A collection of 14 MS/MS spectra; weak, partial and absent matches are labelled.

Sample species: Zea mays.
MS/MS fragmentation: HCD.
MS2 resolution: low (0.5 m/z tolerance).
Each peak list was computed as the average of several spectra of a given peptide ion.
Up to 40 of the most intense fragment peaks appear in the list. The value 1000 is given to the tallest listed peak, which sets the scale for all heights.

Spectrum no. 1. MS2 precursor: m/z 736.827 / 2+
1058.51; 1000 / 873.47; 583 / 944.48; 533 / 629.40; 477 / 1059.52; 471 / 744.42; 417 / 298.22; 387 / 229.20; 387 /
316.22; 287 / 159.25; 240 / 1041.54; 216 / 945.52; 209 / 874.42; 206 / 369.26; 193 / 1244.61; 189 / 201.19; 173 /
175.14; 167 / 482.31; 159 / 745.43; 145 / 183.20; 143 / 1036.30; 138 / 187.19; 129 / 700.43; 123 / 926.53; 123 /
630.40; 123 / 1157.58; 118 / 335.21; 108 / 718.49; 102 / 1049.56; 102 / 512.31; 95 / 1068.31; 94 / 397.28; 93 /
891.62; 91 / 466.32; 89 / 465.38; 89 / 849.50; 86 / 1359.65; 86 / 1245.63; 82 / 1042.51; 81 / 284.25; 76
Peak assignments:
m/z 175.14: y1
m/z 201.19: a2
m/z 229.20: b2
m/z 298.22: b3-H2O
m/z 316.22: b3
m/z 335.21: y2
m/z 397.28: b4-H2O
m/z 482.31: y3
m/z 512.31: b5-NH3
m/z 629.40: y4
m/z 630.40: y4 M+1
m/z 744.42: y5
m/z 745.43: y5 M+1
m/z 873.47: y6
m/z 874.42: y6 M+1
m/z 926.53: y7-H2O
m/z 944.48: y7
m/z 945.52: y7 M+1
m/z 1041.54: y8-NH3
m/z 1042.51: y8-NH3 M+1
m/z 1058.51: y8
m/z 1059.52: y8 M+1
m/z 1157.58: y9
m/z 1244.61: y10
m/z 1245.63: y10 M+1
m/z 1359.65: y11
ID: LDSVNAEDFFC[+57.0215]R, probability 0.99
Modified residues: carbamidomethylation on C11
Theoretical neutral mass: 1471.6402 Da
Matched intensity: 80%

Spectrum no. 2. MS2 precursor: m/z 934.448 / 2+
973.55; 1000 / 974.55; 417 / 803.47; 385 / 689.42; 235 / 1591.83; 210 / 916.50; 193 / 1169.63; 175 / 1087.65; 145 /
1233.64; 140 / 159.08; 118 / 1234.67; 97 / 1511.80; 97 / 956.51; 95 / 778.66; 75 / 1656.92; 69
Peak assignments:
m/z 689.42: y5
m/z 803.47: y6
m/z 916.50: y7
m/z 956.51: y8-NH3
m/z 973.55: y8
m/z 974.55: y8 M+1
m/z 1233.64: y10
m/z 1234.67: y10 M+1
m/z 1511.80: y12
ID: LVGSYDM[+15.9949]LGLNYYTSR, probability 0.90
Modified residues: oxidation on M7
Theoretical neutral mass: 1866.8822 Da
Matched intensity: 77%

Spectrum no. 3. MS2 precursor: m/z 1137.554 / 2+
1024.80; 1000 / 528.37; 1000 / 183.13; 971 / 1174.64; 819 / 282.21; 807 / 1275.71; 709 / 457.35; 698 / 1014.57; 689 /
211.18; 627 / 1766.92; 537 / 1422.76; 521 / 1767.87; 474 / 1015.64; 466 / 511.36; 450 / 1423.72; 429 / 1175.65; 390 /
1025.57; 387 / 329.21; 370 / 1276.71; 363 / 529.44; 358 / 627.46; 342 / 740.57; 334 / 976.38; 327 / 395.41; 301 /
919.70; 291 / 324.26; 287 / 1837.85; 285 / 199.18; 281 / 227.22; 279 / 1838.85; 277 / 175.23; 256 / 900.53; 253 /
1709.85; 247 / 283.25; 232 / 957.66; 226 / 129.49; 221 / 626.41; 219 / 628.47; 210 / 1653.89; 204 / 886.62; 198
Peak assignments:
m/z 175.23: y1
m/z 199.18: a2
m/z 227.22: b2
m/z 324.26: b3
m/z 329.21: y3
m/z 457.35: y5
m/z 511.36: y6-NH3
m/z 528.37: y6
m/z 529.44: y6 M+1
m/z 627.46: y7
m/z 740.57: y8
m/z 900.53: y9
m/z 919.70: y19++
m/z 957.66: y10
m/z 976.38: y20++
m/z 1014.57: y11
m/z 1015.64: y11 M+1
m/z 1024.80: y21++
m/z 1174.64: y12
m/z 1175.65: y12 M+1
m/z 1275.71: y13
m/z 1276.71: y13 M+1
m/z 1422.76: y14
m/z 1423.72: y14 M+1
m/z 1709.85: y17
m/z 1766.92: y18
m/z 1767.87: y18 M+1
m/z 1837.85: y19
m/z 1838.85: y19 M+1
ID: LLPIAGGDDFTC[+57.0215]GGC[+57.0215]LVAGAGPR, probability 0.99
Modified residues: carbamidomethylation on C12 and carbamidomethylation on C15
Theoretical neutral mass: 2273.0933 Da
Matched intensity: 75%

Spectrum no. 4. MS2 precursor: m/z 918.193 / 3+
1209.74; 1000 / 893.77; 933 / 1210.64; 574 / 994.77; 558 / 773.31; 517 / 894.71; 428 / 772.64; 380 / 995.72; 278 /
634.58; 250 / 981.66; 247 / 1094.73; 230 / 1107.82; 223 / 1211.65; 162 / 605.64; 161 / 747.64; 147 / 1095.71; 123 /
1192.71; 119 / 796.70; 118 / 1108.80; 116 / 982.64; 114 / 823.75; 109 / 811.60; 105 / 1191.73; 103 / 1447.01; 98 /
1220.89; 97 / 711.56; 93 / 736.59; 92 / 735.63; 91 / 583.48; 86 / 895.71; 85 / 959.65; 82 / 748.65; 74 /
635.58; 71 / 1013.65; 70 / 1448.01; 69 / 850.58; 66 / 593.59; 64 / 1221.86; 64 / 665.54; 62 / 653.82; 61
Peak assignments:
m/z 605.64: b11++
m/z 653.82: b12++
m/z 772.64: y14++
m/z 796.70: y7
m/z 811.60: b7
m/z 823.75: b15++
m/z 850.58: b8-H2O
m/z 893.77: y8
m/z 894.71: y8 M+1
m/z 981.66: b9
m/z 982.64: b9 M+1
m/z 994.77: y9
m/z 995.72: y9 M+1
m/z 1094.73: b10
m/z 1095.71: b10 M+1
m/z 1107.82: y10
m/z 1108.80: y10 M+1
m/z 1191.73: b11-H2O
m/z 1192.71: b11-NH3
m/z 1209.74: b11
m/z 1210.64: b11 M+1
m/z 1220.89: y11
m/z 1221.86: y11 M+1
m/z 1447.01: y13
m/z 1448.01: y13 M+1
ID: PVYNHVTGLLDPPELITPPNILVIK, probability 0.90
Modified residues: none
Theoretical neutral mass: 2751.5575 Da
Matched intensity: 77%

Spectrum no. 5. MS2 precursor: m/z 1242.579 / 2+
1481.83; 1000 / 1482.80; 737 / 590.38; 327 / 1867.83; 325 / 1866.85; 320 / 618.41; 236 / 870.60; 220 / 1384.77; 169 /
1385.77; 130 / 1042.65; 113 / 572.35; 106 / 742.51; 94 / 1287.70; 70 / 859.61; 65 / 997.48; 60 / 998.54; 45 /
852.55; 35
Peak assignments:
m/z 590.38: a6
m/z 618.41: b6
m/z 742.51: y6
m/z 852.55: y7-H2O
m/z 870.60: y7
m/z 1042.65: y9
m/z 1287.70: y12
m/z 1384.77: y13
m/z 1385.77: y13 M+1
m/z 1481.83: y14
m/z 1482.80: y14 M+1
m/z 1866.85: y17
m/z 1867.83: y17 M+1
ID: PSVNGYPC[+57.0215]QPPSSAGDQFLFSTK, probability 0.90
Modified residues: carbamidomethylation on C8
Theoretical neutral mass: 2483.1427 Da
Matched intensity: 93%

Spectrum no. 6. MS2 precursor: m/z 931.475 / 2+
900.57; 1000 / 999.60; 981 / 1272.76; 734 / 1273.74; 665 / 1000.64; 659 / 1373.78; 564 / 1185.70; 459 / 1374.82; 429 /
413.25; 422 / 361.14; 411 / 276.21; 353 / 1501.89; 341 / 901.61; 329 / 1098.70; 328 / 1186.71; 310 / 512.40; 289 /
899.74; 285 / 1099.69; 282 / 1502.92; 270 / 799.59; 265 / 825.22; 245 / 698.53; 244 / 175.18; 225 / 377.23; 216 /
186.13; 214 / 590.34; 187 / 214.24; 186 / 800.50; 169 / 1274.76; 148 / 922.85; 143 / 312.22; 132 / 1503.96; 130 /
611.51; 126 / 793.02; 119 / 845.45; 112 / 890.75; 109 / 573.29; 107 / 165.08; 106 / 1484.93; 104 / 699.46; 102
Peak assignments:
m/z 175.18: y1
m/z 186.13: a2
m/z 214.24: b2
m/z 312.22: y2
m/z 361.14: b3
m/z 413.25: y3
m/z 512.40: y4
m/z 573.29: b5-NH3
m/z 590.34: b5
m/z 611.51: y5
m/z 698.53: y6
m/z 699.46: y6 M+1
m/z 799.59: y7
m/z 800.50: y7 M+1
m/z 825.22: y15++
m/z 845.45: b8-H2O
m/z 900.57: y8
m/z 901.61: y8 M+1
m/z 922.85: prec-H2O++
m/z 999.60: y9
m/z 1000.64: y9 M+1
m/z 1098.70: y10
m/z 1099.69: y10 M+1
m/z 1185.70: y11
m/z 1186.71: y11 M+1
m/z 1272.76: y12
m/z 1273.74: y12 M+1
m/z 1373.78: y13
m/z 1374.82: y13 M+1
m/z 1484.93: y14-NH3
m/z 1501.89: y14
m/z 1502.92: y14 M+1
ID: NVM[+15.9949]QTSSVVTTSVVTHR, probability 0.99
Modified residues: oxidation on M3
Theoretical neutral mass: 1860.9364 Da
Matched intensity: 88%

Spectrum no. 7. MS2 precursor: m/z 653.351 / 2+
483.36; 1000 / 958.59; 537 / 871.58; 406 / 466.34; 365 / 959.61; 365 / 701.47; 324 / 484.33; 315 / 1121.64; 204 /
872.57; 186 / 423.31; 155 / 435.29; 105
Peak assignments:
m/z 435.29: b4
m/z 466.34: y4-NH3
m/z 483.36: y4
m/z 484.33: y4 M+1
m/z 701.47: y6
m/z 871.58: y8
m/z 872.57: y8 M+1
m/z 958.59: y9
m/z 959.61: y9 M+1
m/z 1121.64: y10
ID: LAYSIGAFPPNR, probability 0.90
Modified residues: none
Theoretical neutral mass: 1304.6877 Da
Matched intensity: 96%

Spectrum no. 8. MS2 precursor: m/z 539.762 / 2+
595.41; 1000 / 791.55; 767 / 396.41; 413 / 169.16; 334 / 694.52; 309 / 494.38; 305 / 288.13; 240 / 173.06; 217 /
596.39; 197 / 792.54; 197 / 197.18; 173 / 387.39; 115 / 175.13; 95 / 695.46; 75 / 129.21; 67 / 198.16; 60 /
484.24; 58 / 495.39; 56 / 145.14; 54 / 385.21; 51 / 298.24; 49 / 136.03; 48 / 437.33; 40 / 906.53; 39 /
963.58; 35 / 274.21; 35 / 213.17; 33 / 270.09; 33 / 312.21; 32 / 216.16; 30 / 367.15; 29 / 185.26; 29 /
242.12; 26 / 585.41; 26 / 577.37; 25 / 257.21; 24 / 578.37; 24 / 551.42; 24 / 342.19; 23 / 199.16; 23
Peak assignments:
m/z 136.03: immonium Y
m/z 145.14: a2
m/z 173.06: b2
m/z 175.13: y1
m/z 257.21: y2-NH3
m/z 270.09: b3-H2O
m/z 274.21: y2
m/z 288.13: b3
m/z 298.24: y5++
m/z 367.15: b4-H2O
m/z 385.21: b4
m/z 387.39: y7-H2O++
m/z 396.41: y7++
m/z 437.33: y3
m/z 484.24: b5
m/z 494.38: y4
m/z 495.39: y4 M+1
m/z 577.37: y5-H2O
m/z 585.41: b6
m/z 595.41: y5
m/z 596.39: y5 M+1
m/z 694.52: y6
m/z 695.46: y6 M+1
m/z 791.55: y7
m/z 792.54: y7 M+1
m/z 906.53: y8
m/z 963.58: y9
ID: N[+0.9840]GDPVTGYVR, probability 0.99
Modified residues: deamidation on N1
Theoretical neutral mass: 1077.5091 Da
Matched intensity: 84%

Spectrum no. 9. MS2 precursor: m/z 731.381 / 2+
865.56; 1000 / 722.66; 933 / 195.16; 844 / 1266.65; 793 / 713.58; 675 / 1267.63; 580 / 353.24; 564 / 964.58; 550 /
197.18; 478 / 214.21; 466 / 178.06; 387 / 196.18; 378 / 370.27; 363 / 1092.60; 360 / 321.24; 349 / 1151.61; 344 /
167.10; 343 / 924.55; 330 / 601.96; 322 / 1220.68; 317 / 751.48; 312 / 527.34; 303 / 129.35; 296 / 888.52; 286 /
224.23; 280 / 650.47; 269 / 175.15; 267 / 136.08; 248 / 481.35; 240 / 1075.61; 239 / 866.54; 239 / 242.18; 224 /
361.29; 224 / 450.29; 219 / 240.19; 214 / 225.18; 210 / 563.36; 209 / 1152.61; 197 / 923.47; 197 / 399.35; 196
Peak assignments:
m/z 214.21: a2
m/z 224.23: b2-H2O
m/z 242.18: b2
m/z 321.24: y3
m/z 353.24: b3-NH3
m/z 370.27: b3
m/z 450.29: y4
m/z 481.35: b4-NH3
m/z 563.36: y5
m/z 650.47: y6
m/z 722.66: prec-H2O++
m/z 751.48: y7
m/z 865.56: y8
m/z 866.54: y8 M+1
m/z 964.58: y9
m/z 1075.61: y10-NH3
m/z 1092.60: y10
m/z 1220.68: y11
ID: QLQQVNTSLESSK, probability 0.99
Modified residues: none
Theoretical neutral mass: 1460.7471 Da
Matched intensity: 47%

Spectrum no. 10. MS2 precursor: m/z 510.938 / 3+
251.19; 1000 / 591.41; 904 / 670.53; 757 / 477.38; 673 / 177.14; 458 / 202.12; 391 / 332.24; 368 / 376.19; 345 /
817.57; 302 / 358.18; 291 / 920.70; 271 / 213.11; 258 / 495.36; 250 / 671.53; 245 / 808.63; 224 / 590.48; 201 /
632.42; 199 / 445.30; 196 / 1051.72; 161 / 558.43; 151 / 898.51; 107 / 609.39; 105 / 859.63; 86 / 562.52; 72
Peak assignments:
m/z 202.12: a2
m/z 213.11: b2-NH3
m/z 670.53: y6
m/z 671.53: y6 M+1
m/z 920.70: y8
m/z 1051.72: y9
ID: NDSYMLHLILPSK, probability 0.90
Modified residues: none
Theoretical neutral mass: 1529.7912 Da
Matched intensity: 26%

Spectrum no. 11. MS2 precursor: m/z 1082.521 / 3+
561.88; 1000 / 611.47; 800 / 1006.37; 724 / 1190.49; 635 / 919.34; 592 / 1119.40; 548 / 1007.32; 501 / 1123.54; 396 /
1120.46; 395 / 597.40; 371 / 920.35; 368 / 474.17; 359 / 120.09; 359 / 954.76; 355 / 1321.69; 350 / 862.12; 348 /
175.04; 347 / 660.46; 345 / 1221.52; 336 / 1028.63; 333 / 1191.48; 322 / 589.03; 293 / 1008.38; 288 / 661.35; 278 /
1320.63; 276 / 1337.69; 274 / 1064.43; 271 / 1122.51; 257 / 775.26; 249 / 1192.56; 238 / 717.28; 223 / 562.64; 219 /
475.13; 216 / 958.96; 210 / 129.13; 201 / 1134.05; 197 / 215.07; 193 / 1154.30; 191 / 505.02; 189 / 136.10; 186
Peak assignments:
m/z 120.09: immonium F
m/z 175.04: y1
m/z 215.07: b2
m/z 474.17: y4
m/z 505.02: b9++
m/z 775.26: y6
m/z 919.34: y8
m/z 920.35: y8 M+1
m/z 954.76: b18++
m/z 1006.37: y9
m/z 1007.32: y9 M+1
m/z 1028.63: b19++
m/z 1064.43: b20++
m/z 1119.40: y10 or y21++
m/z 1123.54: b10
m/z 1190.49: y11
m/z 1191.48: y11 M+1
m/z 1321.69: b12
m/z 1337.69: y12
ID: LTGHSHFVQ[+0.9840]DVVLSSDGQFALSGSWDGELR, probability 0.60 / LTGHSHFVQDVVLSSDGQ[+0.9840]FALSGSWDGELR, probability 0.40
The doubt is over which residue is modified.

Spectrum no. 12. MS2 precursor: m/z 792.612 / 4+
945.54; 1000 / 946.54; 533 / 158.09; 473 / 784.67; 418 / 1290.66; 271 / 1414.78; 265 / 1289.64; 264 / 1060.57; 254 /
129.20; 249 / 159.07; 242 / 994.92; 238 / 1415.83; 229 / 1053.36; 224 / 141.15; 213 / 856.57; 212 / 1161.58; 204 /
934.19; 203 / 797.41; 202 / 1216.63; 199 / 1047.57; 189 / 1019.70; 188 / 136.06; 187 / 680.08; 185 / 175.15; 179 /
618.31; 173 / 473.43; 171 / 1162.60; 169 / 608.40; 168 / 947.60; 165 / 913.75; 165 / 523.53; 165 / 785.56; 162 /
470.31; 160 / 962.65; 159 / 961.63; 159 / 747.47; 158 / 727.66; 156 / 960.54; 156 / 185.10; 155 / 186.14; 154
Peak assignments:
m/z 158.09: a2
m/z 175.15: y1
m/z 473.43: y7++
m/z 618.31: y4
m/z 747.47: y5
m/z 945.54: y7
m/z 946.54: y7 M+1
m/z 962.65: y25+++
m/z 994.92: y26+++
m/z 1053.36: y18++
m/z 1060.57: y8
m/z 1216.63: y10
m/z 1414.78: y12
m/z 1415.83: y12 M+1
ID: NAPDGSFFLLHAC[+57.0215]AHN[+0.9840]PTGVDPTEEQWR, probability 0.85
Modified residues: carbamidomethylation on C13 and deamidation on N16
Theoretical neutral mass: 3166.4203 Da
Matched intensity: 45%

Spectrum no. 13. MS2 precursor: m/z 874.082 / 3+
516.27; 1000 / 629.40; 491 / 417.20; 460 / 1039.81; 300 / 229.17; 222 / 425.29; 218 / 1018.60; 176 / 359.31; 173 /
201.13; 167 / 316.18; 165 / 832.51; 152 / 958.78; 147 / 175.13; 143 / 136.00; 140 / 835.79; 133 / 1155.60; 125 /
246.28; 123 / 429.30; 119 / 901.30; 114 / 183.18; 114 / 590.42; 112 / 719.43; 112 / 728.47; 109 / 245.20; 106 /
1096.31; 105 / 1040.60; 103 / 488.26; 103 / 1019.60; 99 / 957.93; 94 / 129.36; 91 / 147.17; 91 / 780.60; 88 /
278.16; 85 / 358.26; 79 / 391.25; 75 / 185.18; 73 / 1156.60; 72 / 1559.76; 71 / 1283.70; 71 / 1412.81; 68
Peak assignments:
m/z 175.13: y1
m/z 201.13: a2
m/z 229.17: b2
m/z 358.26: b3
m/z 391.25: y3
m/z 417.20: y7++
m/z 429.30: b4
m/z 590.42: y5
m/z 719.43: y6
m/z 780.60: y12++
m/z 832.51: y7
m/z 901.30: y14++
m/z 958.78: y15++
m/z 1018.60: y8
m/z 1019.60: y8 M+1
m/z 1155.60: y9
m/z 1156.60: y9 M+1
m/z 1283.70: y10
m/z 1412.81: y11
m/z 1559.76: y12
ID: LDEALYNIQ[+0.9840]FEQHWLEAQTDR, probability 0.50 / LDEALYN[+0.9840]IQFEQHWLEAQTDR, probability 0.45
The doubt is over which residue is modified.

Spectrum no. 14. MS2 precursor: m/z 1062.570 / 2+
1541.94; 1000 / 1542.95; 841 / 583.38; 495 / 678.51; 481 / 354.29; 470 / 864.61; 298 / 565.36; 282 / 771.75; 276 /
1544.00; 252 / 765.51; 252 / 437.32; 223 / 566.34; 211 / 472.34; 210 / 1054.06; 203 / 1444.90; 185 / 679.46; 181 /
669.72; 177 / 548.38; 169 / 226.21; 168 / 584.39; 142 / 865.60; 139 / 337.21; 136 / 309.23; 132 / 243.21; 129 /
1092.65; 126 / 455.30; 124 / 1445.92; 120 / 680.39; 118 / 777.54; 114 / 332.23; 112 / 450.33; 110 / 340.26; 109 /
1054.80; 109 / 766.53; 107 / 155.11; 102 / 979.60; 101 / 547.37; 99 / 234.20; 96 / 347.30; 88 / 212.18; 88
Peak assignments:
m/z 155.11: b2
m/z 226.21: b3
m/z 234.20: y2
m/z 337.21: b4-NH3
m/z 347.30: y3
m/z 354.29: b4
m/z 437.32: b5-H2O
m/z 455.30: b5
m/z 565.36: b6-H2O
m/z 583.38: b6
m/z 584.39: b6 M+1
m/z 678.51: y6
m/z 679.46: y6 M+1
m/z 680.39: b7
m/z 765.51: y7
m/z 766.53: y7 M+1
m/z 771.75: y15++
m/z 777.54: b8
m/z 864.61: y8
m/z 865.60: y8 M+1
m/z 979.60: y9
m/z 1092.65: y10
m/z 1444.90: y14
m/z 1445.92: y14 M+1
m/z 1541.94: y15
m/z 1542.95: y15 M+1
ID: PGAQTQPPAAILDVSPYALSK, probability 0.99
Modified residues: none
Theoretical neutral mass: 2123.1263 Da
Matched intensity: 76%